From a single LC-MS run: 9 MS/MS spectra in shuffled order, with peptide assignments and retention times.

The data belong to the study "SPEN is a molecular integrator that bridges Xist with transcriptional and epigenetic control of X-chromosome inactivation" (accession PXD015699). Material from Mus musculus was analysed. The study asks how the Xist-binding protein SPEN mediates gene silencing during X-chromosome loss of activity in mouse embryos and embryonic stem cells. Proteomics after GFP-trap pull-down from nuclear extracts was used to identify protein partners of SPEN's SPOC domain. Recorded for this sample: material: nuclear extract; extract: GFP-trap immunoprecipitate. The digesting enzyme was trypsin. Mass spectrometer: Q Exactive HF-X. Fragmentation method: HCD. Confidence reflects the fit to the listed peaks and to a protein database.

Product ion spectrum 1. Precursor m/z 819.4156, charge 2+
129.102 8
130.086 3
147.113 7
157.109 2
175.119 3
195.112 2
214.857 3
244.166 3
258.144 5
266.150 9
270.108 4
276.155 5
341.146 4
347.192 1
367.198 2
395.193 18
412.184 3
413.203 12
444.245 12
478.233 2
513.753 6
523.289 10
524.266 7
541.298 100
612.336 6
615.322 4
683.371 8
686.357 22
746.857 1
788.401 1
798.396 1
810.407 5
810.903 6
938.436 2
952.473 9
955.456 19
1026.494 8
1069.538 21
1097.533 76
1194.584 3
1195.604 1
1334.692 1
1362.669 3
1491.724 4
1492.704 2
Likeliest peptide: RQSATAAPGDAAPPAEK (confident)
Peak annotations: y1 147.113 | y2 276.155 | y3 347.192 | y4 444.245 | y5 541.298 | y6 612.336 | y7 683.371 | y8 798.396 | y10 952.473 | y13 1195.604 | b6 615.322 | b7 686.357 | b10 955.456 | b10 2+ 478.233 | b11 1026.494 | b11 2+ 513.753 | b12 1097.533 | b13 1194.584 | b15 1362.669 | b16 1491.724 | y1-H2O 129.102 | y1-NH3 130.086 | y2-H2O 258.144 | y5-H2O 523.289 | y5-NH3 524.266 | b10-NH3 938.436 | a12 1069.538 | precursor-H2O 2+ 810.407 | precursor-NH3 2+ 810.903 | int(PP) 195.112 | int(APP) 266.150 | int(PGD) 270.108 | int(APGD) 341.146 | int(PPAE) 395.193 | int(PGDAA) 412.184
tR = 23.2 min

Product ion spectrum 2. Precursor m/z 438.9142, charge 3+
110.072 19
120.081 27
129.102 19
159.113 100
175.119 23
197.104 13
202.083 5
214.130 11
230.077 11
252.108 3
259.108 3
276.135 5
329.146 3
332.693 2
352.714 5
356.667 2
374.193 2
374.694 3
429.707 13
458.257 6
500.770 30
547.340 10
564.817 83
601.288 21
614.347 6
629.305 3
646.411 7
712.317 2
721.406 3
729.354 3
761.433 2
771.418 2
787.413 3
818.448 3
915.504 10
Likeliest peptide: SVGRPPGPYTRK (confident)
Peak annotations: y5 2+ 332.693 | y6 721.406 | y7 818.448 | y8 915.504 | y8 2+ 458.257 | y10 2+ 564.817 | y11 2+ 614.347 | y1-H2O 129.102 | a2 159.113 | int(GR) 214.130
Probably mixed in: NDVMIRK (2+), giving b2 230.077 | b3 329.146 | y4 547.340 | y5 646.411 | y6 761.433
tR = 21.1 min

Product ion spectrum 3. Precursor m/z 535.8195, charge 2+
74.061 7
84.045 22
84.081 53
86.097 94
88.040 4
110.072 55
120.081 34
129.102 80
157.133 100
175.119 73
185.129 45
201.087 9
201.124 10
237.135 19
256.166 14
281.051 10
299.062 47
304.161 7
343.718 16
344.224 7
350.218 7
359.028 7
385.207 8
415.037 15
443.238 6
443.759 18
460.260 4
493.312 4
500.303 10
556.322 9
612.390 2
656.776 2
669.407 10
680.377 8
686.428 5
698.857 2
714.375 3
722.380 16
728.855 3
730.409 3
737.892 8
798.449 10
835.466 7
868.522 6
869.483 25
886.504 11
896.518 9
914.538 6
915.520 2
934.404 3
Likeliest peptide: AIAELIRER (confident)
Peak annotations: y1 175.119 | y2 304.161 | y3 460.260 | y5 686.428 | y5 2+ 343.718 | y7 886.504 | y7 2+ 443.759 | y8 2+ 500.303 | b2 185.129 | b3 256.166 | b4 385.207 | b8 896.518 | y3-NH3 443.238 | y4-NH3 556.322 | y5-NH3 669.407 | y6-NH3 798.449 | y7-NH3 869.483 | a2 157.133 | a8 868.522 | int(AE) 201.087 | imm E-H2O 84.045 | imm L/I 86.097
tR = 36.9 min

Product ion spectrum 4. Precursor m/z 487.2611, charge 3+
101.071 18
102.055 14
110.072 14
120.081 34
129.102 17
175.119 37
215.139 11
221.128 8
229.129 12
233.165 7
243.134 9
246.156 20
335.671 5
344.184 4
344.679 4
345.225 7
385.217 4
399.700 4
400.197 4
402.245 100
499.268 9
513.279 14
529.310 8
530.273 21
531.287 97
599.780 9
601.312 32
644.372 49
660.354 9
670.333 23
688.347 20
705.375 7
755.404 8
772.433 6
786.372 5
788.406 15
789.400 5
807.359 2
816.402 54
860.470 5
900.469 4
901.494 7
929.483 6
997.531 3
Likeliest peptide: MRLEASQLEGVAR (confident)
Peak annotations: y1 175.119 | y2 246.156 | y3 345.225 | y4 402.245 | y5 531.287 | y6 644.372 | y7 772.433 | b4 530.273 | b5 601.312 | b6 688.347 | b6 2+ 344.679 | b7 816.402 | b8 929.483 | y2-NH3 229.129 | y4-NH3 385.217 | y5-H2O 513.279 | y7-NH3 755.404 | b6-H2O 670.333 | b6-H2O 2+ 335.671 | b7-H2O 2+ 399.700 | b7-NH3 2+ 400.197 | a6 660.354 | a7 788.406 | a8 901.494 | int(LE-CO) 215.139 | int(LE) 243.134 | imm Q 101.071 | imm E 102.055
tR = 43.7 min

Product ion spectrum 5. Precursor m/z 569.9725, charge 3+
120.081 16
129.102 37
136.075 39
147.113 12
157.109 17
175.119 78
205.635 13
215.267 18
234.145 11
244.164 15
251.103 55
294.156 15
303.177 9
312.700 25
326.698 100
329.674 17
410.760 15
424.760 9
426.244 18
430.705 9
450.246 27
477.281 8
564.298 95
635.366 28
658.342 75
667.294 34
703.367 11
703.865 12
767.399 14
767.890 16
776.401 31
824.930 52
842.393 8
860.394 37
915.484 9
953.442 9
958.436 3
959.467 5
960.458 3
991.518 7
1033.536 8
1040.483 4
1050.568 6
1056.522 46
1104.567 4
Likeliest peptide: RPRLEPVSDAHFQR (confident)
Peak annotations: y1 175.119 | y2 303.177 | y3 450.246 | y4 2+ 294.156 | y5 658.342 | y5 2+ 329.674 | y7 860.394 | y7 2+ 430.705 | y8 959.467 | y9 1056.522 | y13 2+ 776.401 | b3 2+ 205.635 | b5 2+ 326.698 | b7 2+ 424.760 | b9 1050.568 | b12 2+ 703.367 | b13 2+ 767.399 | y1-H2O 157.109 | y7-H2O 842.393 | y13-NH3 2+ 767.890 | b5-NH3 635.366 | b9-NH3 1033.536 | precursor-NH3 3+ 564.298 | imm F 120.081 | b12 2+ M+1 703.865
tR = 28.5 min

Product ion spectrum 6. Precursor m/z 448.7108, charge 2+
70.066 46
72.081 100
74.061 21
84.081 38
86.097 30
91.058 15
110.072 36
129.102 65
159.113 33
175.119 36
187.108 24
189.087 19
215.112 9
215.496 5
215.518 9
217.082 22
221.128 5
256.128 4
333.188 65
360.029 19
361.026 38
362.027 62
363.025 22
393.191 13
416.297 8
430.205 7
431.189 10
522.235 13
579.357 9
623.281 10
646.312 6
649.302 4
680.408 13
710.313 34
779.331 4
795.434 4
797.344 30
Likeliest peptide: VSSTEMSR (confident)
Peak annotations: y1 175.119 | y3 393.191 | y4 522.235 | y5 623.281 | y6 710.313 | y7 797.344 | b2 187.108 | y7-H2O 779.331 | b3-H2O 256.128 | a2 159.113 | imm V 72.081 | imm T 74.061
tR = 19.4 min

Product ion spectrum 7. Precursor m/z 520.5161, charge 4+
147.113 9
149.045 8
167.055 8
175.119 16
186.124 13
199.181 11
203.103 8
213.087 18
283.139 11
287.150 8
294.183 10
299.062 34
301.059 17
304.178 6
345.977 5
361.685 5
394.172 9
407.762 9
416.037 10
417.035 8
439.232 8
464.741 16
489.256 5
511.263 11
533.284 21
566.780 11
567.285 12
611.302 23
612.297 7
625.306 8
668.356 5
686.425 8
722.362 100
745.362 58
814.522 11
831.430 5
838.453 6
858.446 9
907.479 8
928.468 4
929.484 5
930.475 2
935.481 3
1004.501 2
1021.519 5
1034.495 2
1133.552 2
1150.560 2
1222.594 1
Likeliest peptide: FRQTPDLAENGKPWTYR (confident)
Peak annotations: y1 175.119 | y3 439.232 | y4 625.306 | y5 722.362 | y5 2+ 361.685 | y7 907.479 | y8 1021.519 | y8 2+ 511.263 | y9 1150.560 | y10 2+ 611.302 | b2 304.178 | b4 533.284 | b6 745.362 | b7 858.446 | b8 929.484 | y8-NH3 1004.501 | y9-H2O 2+ 566.780 | b2-NH3 287.150 | int(GK) 186.124 | int(PD) 213.087 | y9-H2O 2+ M+1 567.285
tR = 42.8 min

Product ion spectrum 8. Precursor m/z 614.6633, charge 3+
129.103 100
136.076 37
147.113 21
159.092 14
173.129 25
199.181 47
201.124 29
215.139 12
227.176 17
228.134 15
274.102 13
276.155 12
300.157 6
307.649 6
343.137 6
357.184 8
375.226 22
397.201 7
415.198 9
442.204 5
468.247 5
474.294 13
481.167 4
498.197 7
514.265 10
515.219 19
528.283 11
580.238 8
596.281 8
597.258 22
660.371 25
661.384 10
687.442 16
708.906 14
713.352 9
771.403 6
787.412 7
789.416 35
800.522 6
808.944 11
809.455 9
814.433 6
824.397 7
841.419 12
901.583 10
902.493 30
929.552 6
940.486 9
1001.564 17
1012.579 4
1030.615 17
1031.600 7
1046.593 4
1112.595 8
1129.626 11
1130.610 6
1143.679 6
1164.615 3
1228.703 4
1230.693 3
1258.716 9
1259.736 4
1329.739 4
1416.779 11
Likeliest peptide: TANNNVVQVIEWVVEK (confident)
Peak annotations: y1 147.113 | y2 276.155 | y3 375.226 | y4 474.294 | y5 660.371 | y6 789.416 | y7 902.493 | y8 1001.564 | y9 1129.626 | y10 1228.703 | b5 515.219 | b7 713.352 | b8 841.419 | b9 940.486 | y1-H2O 129.103 | y6-H2O 771.403 | y9-NH3 1112.595 | b5-NH3 498.197 | b6-H2O 596.281 | b6-NH3 597.258 | b8-NH3 824.397 | b11-H2O 1164.615 | int(NNN) 343.137 | int(EWV) 415.198 | int(NNNV) 442.204 | int(EWVV) 514.265 | int(VIEW) 528.283 | imm W 159.092
tR = 93.2 min

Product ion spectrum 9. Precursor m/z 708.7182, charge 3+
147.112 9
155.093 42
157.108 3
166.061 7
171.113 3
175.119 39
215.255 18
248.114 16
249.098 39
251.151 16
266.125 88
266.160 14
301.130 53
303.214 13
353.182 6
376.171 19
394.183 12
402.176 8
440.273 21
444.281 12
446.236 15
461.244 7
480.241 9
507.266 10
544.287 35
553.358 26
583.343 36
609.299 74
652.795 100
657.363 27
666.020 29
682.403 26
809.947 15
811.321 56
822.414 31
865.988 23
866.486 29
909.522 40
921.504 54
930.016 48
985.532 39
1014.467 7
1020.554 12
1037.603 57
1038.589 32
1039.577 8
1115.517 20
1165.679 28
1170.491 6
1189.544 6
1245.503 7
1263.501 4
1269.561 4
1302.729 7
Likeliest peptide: HQQLSDLHKQNLEIHRK (confident)
Peak annotations: y1 147.112 | y2 303.214 | y3 440.273 | y4 553.358 | y5 682.403 | y7 909.522 | y9 1165.679 | y9 2+ 583.343 | y10 1302.729 | y14 2+ 865.988 | y15 2+ 930.016 | b2 266.125 | b3 394.183 | b4 507.266 | b7 822.414 | b8 2+ 480.241 | b9 2+ 544.287 | y8-NH3 1020.554 | y15-NH3 2+ 921.504 | y16-NH3 2+ 985.532 | b2-H2O 248.114 | b2-NH3 249.098 | b3-H2O 376.171 | int(LH) 251.151 | int(HK) 266.160 | y14 2+ M+1 866.486
tR = 24.0 min